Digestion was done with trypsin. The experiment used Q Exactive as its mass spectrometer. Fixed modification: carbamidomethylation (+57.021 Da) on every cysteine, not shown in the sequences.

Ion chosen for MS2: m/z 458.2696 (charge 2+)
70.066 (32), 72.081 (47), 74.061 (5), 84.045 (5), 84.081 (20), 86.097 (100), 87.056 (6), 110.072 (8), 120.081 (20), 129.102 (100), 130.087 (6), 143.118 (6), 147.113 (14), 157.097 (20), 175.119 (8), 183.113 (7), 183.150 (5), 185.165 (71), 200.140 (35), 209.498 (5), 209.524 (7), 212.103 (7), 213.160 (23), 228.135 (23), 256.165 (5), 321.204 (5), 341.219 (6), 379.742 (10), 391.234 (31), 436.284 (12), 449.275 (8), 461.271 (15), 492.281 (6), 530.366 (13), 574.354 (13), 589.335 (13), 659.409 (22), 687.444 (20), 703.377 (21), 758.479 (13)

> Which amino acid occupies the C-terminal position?
Residue: lysine (K).

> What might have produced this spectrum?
{"LVNPTPFK": "99%"}

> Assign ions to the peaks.
immonium P 70.066, immonium V 72.081, immonium T 74.061, immonium K-NH3 84.081, immonium L/I 86.097, immonium N 87.056, immonium F 120.081, y1-H2O 129.102, y1-NH3 130.087, y1 147.113, a2 185.165, int(NP) 212.103, b2 213.160, y3 391.234, y4 492.281, y5 589.335, y6 703.377